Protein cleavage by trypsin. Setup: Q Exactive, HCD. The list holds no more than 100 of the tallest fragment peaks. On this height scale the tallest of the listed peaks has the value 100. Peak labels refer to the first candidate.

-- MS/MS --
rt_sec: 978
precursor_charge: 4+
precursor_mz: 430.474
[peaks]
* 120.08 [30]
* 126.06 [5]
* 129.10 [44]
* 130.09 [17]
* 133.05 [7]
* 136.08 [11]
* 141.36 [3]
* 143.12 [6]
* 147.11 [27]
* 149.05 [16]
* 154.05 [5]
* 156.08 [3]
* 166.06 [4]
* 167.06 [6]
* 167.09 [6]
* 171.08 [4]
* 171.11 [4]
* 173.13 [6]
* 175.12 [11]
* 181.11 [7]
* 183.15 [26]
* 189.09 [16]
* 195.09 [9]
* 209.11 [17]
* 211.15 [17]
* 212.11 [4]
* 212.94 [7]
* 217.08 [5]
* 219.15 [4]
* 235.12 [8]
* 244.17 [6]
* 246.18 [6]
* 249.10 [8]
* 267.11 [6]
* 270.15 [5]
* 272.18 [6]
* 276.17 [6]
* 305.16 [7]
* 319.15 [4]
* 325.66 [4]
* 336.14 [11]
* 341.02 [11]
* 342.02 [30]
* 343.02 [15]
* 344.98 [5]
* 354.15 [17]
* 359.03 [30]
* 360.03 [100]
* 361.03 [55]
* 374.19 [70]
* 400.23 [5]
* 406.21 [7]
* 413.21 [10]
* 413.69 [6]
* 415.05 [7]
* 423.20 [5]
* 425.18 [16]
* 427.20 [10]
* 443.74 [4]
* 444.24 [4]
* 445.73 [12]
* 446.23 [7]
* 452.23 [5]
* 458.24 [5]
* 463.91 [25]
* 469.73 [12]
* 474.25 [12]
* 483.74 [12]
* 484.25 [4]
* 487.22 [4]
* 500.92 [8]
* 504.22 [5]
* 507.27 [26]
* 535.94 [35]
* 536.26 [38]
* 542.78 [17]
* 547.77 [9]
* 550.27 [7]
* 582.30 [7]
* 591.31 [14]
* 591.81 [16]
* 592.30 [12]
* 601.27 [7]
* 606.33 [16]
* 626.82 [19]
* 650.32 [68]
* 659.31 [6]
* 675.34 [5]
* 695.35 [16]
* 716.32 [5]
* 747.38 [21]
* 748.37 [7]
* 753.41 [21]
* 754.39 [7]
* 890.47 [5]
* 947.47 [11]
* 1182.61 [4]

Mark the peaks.
129.10 is y1-H2O, 535.94 is y14³⁺, 120.08 is imm F, 147.11 is y1, 507.27 is y4, 463.91 is y12³⁺, 753.41 is y6, 626.82 is y11²⁺, 354.15 is int SEH, 542.78 is y9²⁺, 130.09 is y1-NH3, 695.35 is y12²⁺, 606.33 is y5, 425.18 is int SEHA, 591.81 is y10²⁺ M+1, 591.31 is y10²⁺, 474.25 is y8²⁺, 483.74 is b9²⁺, 445.73 is y7²⁺, 947.47 is y8, 582.30 is y10-H2O²⁺, 406.21 is y3, 133.05 is imm C(cam), 173.13 is a2, 246.18 is y2, 890.47 is y7, 675.34 is int PHGHFV

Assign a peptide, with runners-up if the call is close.
ISEHAPHGHFVTC[Carbamidomethyl]VK (confident)